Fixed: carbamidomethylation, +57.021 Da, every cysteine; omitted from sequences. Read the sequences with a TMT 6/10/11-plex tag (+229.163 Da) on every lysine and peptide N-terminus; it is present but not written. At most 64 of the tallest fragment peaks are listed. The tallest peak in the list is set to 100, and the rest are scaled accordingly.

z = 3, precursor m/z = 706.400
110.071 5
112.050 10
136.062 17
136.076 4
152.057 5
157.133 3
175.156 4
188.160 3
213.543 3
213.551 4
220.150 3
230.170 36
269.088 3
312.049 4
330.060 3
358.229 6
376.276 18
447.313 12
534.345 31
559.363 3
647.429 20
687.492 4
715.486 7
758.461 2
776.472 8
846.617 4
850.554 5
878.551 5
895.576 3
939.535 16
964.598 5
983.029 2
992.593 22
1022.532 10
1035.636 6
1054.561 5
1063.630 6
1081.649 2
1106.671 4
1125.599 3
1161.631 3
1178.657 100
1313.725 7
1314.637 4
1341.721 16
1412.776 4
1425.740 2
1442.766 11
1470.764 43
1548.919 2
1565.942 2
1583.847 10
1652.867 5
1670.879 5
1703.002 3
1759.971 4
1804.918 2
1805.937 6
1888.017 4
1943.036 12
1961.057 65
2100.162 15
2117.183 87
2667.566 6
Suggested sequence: QKYNADYELSAK
Assignment confidence: high, 99%
Modifications: only the fixed ones | Molecular formula: C87[13C]12H156N19[15N]3O28 | Calculated monoisotopic mass: 2116.1773 Da | Backbone bonds with an ion: 11 of 11 | Order not fixed by the main ion series: none
Fragment annotation:
110.071 5 n/a
112.050 10 n/a
136.062 17 n/a
136.076 4 imm(Y)
152.057 5 n/a
157.133 3 n/a
175.156 4 n/a
188.160 3 n/a
213.543 3 n/a
213.551 4 n/a
220.150 3 n/a
230.170 36 cleaved tag
269.088 3 n/a
312.049 4 n/a
330.060 3 n/a
358.229 6 b1
376.276 18 y1
447.313 12 y2
534.345 31 y3
559.363 3 n/a
647.429 20 y4
687.492 4 a2
715.486 7 b2
758.461 2 y5-H2O
776.472 8 y5
846.617 4 n/a
850.554 5 a3
878.551 5 b3
895.576 3 n/a
939.535 16 y6
964.598 5 a4
983.029 2 n/a
992.593 22 b4
1022.532 10 n/a
1035.636 6 a5
1054.561 5 y7
1063.630 6 b5
1081.649 2 n/a
1106.671 4 n/a
1125.599 3 y8
1161.631 3 b6-NH3
1178.657 100 b6
1313.725 7 a7
1314.637 4 n/a
1341.721 16 b7
1412.776 4 n/a
1425.740 2 n/a
1442.766 11 a8
1470.764 43 b8
1548.919 2 n/a
1565.942 2 n/a
1583.847 10 b9
1652.867 5 b10-H2O
1670.879 5 b10
1703.002 3 n/a
1759.971 4 y11
1804.918 2 n/a
1805.937 6 n/a
1888.017 4 n/a
1943.036 12 n/a
1961.057 65 n/a
2100.162 15 n/a
2117.183 87 p
2667.566 6 n/a

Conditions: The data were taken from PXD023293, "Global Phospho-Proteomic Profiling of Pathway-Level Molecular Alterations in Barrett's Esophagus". Sample species: Homo sapiens. Sample conditions: material: esophageal biopsy; multiplexed: Barrett's esophagus, paired adjacent normal and non-Barrett's control biopsies. Peptides were generated by digestion with trypsin. Spectra from Q Exactive HF-X. These are deconvoluted peaks, so an ion of higher charge, the precursor included, can appear at its 1+ m/z.